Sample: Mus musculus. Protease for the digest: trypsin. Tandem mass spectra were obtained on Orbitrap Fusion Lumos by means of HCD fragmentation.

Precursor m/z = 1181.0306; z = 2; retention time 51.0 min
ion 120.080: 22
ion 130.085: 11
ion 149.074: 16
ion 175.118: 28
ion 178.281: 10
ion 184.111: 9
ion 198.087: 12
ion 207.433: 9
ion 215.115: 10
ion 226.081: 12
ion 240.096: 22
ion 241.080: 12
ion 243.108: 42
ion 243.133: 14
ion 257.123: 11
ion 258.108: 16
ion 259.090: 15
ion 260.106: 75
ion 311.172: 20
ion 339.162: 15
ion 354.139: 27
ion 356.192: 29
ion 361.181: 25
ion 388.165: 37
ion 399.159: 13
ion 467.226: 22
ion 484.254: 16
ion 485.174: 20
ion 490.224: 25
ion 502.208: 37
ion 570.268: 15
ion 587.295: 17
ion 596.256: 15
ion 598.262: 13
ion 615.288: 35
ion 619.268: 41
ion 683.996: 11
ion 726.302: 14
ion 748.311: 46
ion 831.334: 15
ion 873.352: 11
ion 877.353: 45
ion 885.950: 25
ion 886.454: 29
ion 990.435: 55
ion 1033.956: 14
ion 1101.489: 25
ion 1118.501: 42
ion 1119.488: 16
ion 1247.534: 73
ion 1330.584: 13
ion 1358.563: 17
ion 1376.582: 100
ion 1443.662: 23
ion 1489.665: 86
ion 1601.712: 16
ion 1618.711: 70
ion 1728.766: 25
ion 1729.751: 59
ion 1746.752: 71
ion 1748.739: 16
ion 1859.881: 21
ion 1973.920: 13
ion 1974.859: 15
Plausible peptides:
1) MQQNIQELEEQLEEEES[+27.9949]AR	85%
Modified residues: formylation on S17 | Molecular formula: C95H153N27O41S | Precursor error: +1.2 ppm | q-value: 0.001 | Taxon: Mus musculus | Precursor neutral mass: 2360.047 Da
Ions assigned:
175.118 y1
215.115 internal QN-CO
240.096 internal QE-H2O
241.080 internal EE-H2O
243.108 internal QN
243.133 internal EL
257.123 internal QQ
258.108 internal QE
259.090 internal EE
260.106 b2
356.192 internal QNI
361.181 y3
388.165 b3
484.254 internal QQNI
485.174 b4-NH3
490.224 y4
502.208 b4
587.295 a5
598.262 b5-NH3
615.288 b5
619.268 y5
748.311 y6
877.353 y7
990.435 y8
1118.501 y9
1247.534 y10
1358.563 y11-H2O
1376.582 y11
1489.665 y12
1618.711 y13
1728.766 y14-H2O
1729.751 y14-NH3
1746.752 y14
1973.920 y16